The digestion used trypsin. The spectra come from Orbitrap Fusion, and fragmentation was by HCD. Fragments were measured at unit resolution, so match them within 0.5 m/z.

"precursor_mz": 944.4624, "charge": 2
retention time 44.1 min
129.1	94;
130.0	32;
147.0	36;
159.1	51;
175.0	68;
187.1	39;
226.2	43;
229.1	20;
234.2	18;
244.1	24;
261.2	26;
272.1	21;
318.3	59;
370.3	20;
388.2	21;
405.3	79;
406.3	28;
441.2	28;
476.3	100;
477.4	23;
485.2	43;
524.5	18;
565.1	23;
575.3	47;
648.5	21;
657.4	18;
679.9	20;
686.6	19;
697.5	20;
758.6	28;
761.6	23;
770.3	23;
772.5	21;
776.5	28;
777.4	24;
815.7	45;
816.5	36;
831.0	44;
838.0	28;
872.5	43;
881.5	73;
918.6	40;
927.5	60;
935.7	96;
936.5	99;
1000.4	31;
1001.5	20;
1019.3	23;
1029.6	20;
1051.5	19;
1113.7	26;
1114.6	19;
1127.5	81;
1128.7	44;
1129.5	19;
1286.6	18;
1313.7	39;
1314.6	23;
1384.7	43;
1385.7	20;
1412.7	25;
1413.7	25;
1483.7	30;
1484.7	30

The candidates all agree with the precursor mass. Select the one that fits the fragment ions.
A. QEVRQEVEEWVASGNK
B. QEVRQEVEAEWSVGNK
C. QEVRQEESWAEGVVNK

Answer A: QEVRQEVEEWVASGNK.

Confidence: 99%
Peaks accounted for:
m/z 129.1: y(1)-H2O
m/z 147.0: y(1)
m/z 159.1: immonium W
m/z 244.1: y(2)-NH3
m/z 261.2: y(2)
m/z 318.3: y(3)
m/z 388.2: y(4)-NH3
m/z 405.3: y(4)
m/z 406.3: y(4) M+1
m/z 476.3: y(5)
m/z 477.4: y(5) M+1
m/z 575.3: y(6)
m/z 657.4: b(10)(2+)
m/z 761.6: y(7)
m/z 770.3: b(6)
m/z 935.7: precursor-H2O(2+)
m/z 1127.5: b(9)
m/z 1128.7: b(9) M+1
m/z 1313.7: b(10)
m/z 1314.6: b(10) M+1
m/z 1412.7: b(11)
m/z 1413.7: b(11) M+1
m/z 1483.7: b(12)
m/z 1484.7: b(12) M+1